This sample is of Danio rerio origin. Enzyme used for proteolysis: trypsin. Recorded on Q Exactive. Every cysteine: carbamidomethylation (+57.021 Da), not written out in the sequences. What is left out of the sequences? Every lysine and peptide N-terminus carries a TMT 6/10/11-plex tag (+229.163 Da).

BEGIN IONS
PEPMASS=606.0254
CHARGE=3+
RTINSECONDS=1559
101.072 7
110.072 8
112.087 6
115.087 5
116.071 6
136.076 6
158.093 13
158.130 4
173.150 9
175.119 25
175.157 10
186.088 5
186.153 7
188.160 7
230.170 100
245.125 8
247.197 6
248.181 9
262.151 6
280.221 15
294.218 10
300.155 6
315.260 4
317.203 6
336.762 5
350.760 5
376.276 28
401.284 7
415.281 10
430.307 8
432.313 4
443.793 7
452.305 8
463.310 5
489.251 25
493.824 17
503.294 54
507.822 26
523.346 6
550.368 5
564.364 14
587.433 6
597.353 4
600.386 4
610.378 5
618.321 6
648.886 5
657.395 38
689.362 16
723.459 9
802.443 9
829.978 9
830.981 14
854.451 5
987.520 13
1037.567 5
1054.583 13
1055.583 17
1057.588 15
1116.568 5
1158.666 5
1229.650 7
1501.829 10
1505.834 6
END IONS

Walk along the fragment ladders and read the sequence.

Neutral precursor mass: 1815.054 Da, from m/z 606.0254 at charge 3+.

y ladder (C-terminus first), start = water + proton (19.018):
y1 175.119: +156.101 = R
y2 262.151: +87.032 = S
y4 503.294: +241.143 = possibly L/I + Q (order not shown)
y5 618.321: +115.027 = D
y6 689.362: +71.041 = A
y7 802.443: +113.081 = L/I
y9 987.520: +185.077 = possibly A + N, or G + Q (order not shown)
y10 1116.568: +129.048 = E
y11 1229.650: +113.082 = L/I
Last y -> MH+ (whole peptide): 586.41 = K(+229.16) with the terminal +229.16

Together the steps give KLE(185.077 Da)LAD(241.143 Da)SR, with each open stretch written as its mass. L is written for L/I.

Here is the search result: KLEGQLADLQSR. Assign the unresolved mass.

GQ weighs 185.080, for the gap of 185.077.
LQ weighs 241.143, for the gap of 241.143.
The peptide's calculated mass is 1815.062 Da.

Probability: 0.99
Fragment matches: imm. Q 101.072, imm. R-NH3 112.087, y1-NH3 158.093, y1 175.119, tag ion 230.170, y2-NH3 245.125, y2 262.151, b1^2 294.218, internal LEG 300.155, b2^2 350.760, b3^2 415.281, b4^2 443.793, y4 503.294, b5^2 507.822, b6^2 564.364, b1 587.433, y5 618.321, b8-NH3^2 648.886, b8^2 657.395, y6 689.362, y7 802.443, y9 987.520, y10 1116.568, y11 1229.650